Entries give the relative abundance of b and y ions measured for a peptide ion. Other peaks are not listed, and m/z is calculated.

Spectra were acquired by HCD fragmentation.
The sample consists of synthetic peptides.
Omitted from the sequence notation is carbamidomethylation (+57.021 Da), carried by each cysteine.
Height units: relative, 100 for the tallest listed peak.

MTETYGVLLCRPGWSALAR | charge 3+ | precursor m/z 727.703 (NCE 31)
m_z = 975.007, rel_int = 100, assignment = y17^2+; m_z = 859.962, rel_int = 78, assignment = y15^2+; m_z = 857.463, rel_int = 7, assignment = y8; m_z = 778.430, rel_int = 87, assignment = y14^2+; m_z = 749.919, rel_int = 18, assignment = y13^2+;
m_z = 700.385, rel_int = 49, assignment = y12^2+; m_z = 643.843, rel_int = 22, assignment = y11^2+; m_z = 587.301, rel_int = 16, assignment = y10^2+; m_z = 507.286, rel_int = 4, assignment = y9^2+; m_z = 463.186, rel_int = 5, assignment = b4;
m_z = 246.156, rel_int = 2, assignment = y2; m_z = 233.095, rel_int = 28, assignment = b2; m_z = 175.119, rel_int = 13, assignment = y1

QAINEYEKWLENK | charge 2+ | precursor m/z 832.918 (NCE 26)
m_z = 1465.732, rel_int = 29, assignment = y11; m_z = 1404.679, rel_int = 21, assignment = b11; m_z = 1352.648, rel_int = 90, assignment = y10; m_z = 1275.637, rel_int = 20, assignment = b10; m_z = 1238.605, rel_int = 25, assignment = y9;
m_z = 1162.553, rel_int = 26, assignment = b9; m_z = 1109.563, rel_int = 56, assignment = y8; m_z = 946.499, rel_int = 45, assignment = y7; m_z = 848.378, rel_int = 10, assignment = b7; m_z = 817.457, rel_int = 46, assignment = y6;
m_z = 768.888, rel_int = 33, assignment = y12^2+; m_z = 733.370, rel_int = 82, assignment = y11^2+; m_z = 689.362, rel_int = 63, assignment = y5; m_z = 676.828, rel_int = 30, assignment = y10^2+; m_z = 619.806, rel_int = 8, assignment = y9^2+;
m_z = 556.273, rel_int = 11, assignment = b5; m_z = 555.285, rel_int = 6, assignment = y8^2+; m_z = 503.282, rel_int = 56, assignment = y4; m_z = 427.230, rel_int = 6, assignment = b4; m_z = 390.198, rel_int = 50, assignment = y3;
m_z = 313.187, rel_int = 66, assignment = b3; m_z = 261.156, rel_int = 100, assignment = y2; m_z = 200.103, rel_int = 68, assignment = b2; m_z = 147.113, rel_int = 24, assignment = y1

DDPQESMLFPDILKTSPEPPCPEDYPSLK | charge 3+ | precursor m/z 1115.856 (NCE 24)
m_z = 1817.863, rel_int = 4, assignment = b16; m_z = 1730.831, rel_int = 1, assignment = b15; m_z = 1716.779, rel_int = 4, assignment = y15; m_z = 1615.731, rel_int = 5, assignment = y14; m_z = 1528.699, rel_int = 18, assignment = y13;
m_z = 1509.727, rel_int = 1, assignment = y26^2+; m_z = 1501.688, rel_int = 3, assignment = b13; m_z = 1451.644, rel_int = 1, assignment = b25^2+; m_z = 1445.698, rel_int = 14, assignment = y25^2+; m_z = 1431.646, rel_int = 2, assignment = y12;
m_z = 1388.604, rel_int = 1, assignment = b12; m_z = 1381.177, rel_int = 26, assignment = y24^2+; m_z = 1337.661, rel_int = 18, assignment = y23^2+; m_z = 1302.604, rel_int = 28, assignment = y11; m_z = 1272.141, rel_int = 30, assignment = y22^2+;
m_z = 1215.599, rel_int = 57, assignment = y21^2+; m_z = 1205.551, rel_int = 6, assignment = y10; m_z = 1142.064, rel_int = 100, assignment = y20^2+; m_z = 1108.498, rel_int = 1, assignment = y9; m_z = 1093.538, rel_int = 3, assignment = y19^2+;
m_z = 1063.440, rel_int = 33, assignment = b9; m_z = 1036.024, rel_int = 7, assignment = y18^2+; m_z = 1022.483, rel_int = 3, assignment = b18^2+; m_z = 979.482, rel_int = 9, assignment = y17^2+; m_z = 948.467, rel_int = 7, assignment = y8;
m_z = 922.940, rel_int = 9, assignment = y16^2+; m_z = 916.372, rel_int = 38, assignment = b8; m_z = 909.435, rel_int = 3, assignment = b16^2+; m_z = 858.893, rel_int = 1, assignment = y15^2+; m_z = 808.369, rel_int = 4, assignment = y14^2+;
m_z = 803.288, rel_int = 15, assignment = b7; m_z = 764.853, rel_int = 17, assignment = y13^2+; m_z = 722.372, rel_int = 2, assignment = y6; m_z = 672.247, rel_int = 12, assignment = b6; m_z = 651.805, rel_int = 86, assignment = y11^2+;
m_z = 607.345, rel_int = 24, assignment = y5; m_z = 603.279, rel_int = 1, assignment = y10^2+; m_z = 585.215, rel_int = 22, assignment = b5; m_z = 456.173, rel_int = 11, assignment = b4; m_z = 444.282, rel_int = 12, assignment = y4;
m_z = 347.229, rel_int = 1, assignment = y3; m_z = 328.114, rel_int = 3, assignment = b3; m_z = 260.197, rel_int = 1, assignment = y2; m_z = 231.061, rel_int = 1, assignment = b2; m_z = 147.113, rel_int = 2, assignment = y1

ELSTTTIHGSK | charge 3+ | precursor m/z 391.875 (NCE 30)
m_z = 844.452, rel_int = 7, assignment = y8; m_z = 743.405, rel_int = 86, assignment = y7; m_z = 642.357, rel_int = 90, assignment = y6; m_z = 541.309, rel_int = 73, assignment = y5; m_z = 466.246, rel_int = 14, assignment = y9^2+;
m_z = 428.225, rel_int = 100, assignment = y4; m_z = 422.730, rel_int = 19, assignment = y8^2+; m_z = 372.206, rel_int = 71, assignment = y7^2+; m_z = 321.682, rel_int = 28, assignment = y6^2+; m_z = 291.166, rel_int = 62, assignment = y3;
m_z = 271.158, rel_int = 13, assignment = y5^2+; m_z = 243.134, rel_int = 12, assignment = b2; m_z = 234.145, rel_int = 6, assignment = y2; m_z = 214.616, rel_int = 16, assignment = y4^2+; m_z = 147.113, rel_int = 36, assignment = y1

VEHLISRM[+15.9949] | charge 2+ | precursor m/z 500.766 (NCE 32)
m_z = 835.478, rel_int = 4, assignment = b7; m_z = 772.413, rel_int = 18, assignment = y6; m_z = 635.354, rel_int = 70, assignment = y5; m_z = 592.345, rel_int = 5, assignment = b5; m_z = 522.270, rel_int = 72, assignment = y4;
m_z = 479.261, rel_int = 15, assignment = b4; m_z = 451.232, rel_int = 18, assignment = y7^2+; m_z = 418.243, rel_int = 10, assignment = b7^2+; m_z = 409.186, rel_int = 24, assignment = y3; m_z = 386.710, rel_int = 100, assignment = y6^2+;
m_z = 366.177, rel_int = 58, assignment = b3; m_z = 322.154, rel_int = 3, assignment = y2; m_z = 240.134, rel_int = 3, assignment = b4^2+; m_z = 229.118, rel_int = 11, assignment = b2; m_z = 166.053, rel_int = 46, assignment = y1

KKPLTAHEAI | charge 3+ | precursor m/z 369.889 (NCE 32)
m_z = 641.325, rel_int = 11, assignment = y6; m_z = 639.419, rel_int = 11, assignment = b6; m_z = 540.278, rel_int = 9, assignment = y5; m_z = 488.782, rel_int = 9, assignment = b9^2+; m_z = 469.241, rel_int = 14, assignment = y4;
m_z = 453.264, rel_int = 17, assignment = b8^2+; m_z = 388.742, rel_int = 36, assignment = b7^2+; m_z = 257.197, rel_int = 20, assignment = b2; m_z = 203.139, rel_int = 16, assignment = y2; m_z = 132.102, rel_int = 86, assignment = y1;
m_z = 129.102, rel_int = 100, assignment = b2^2+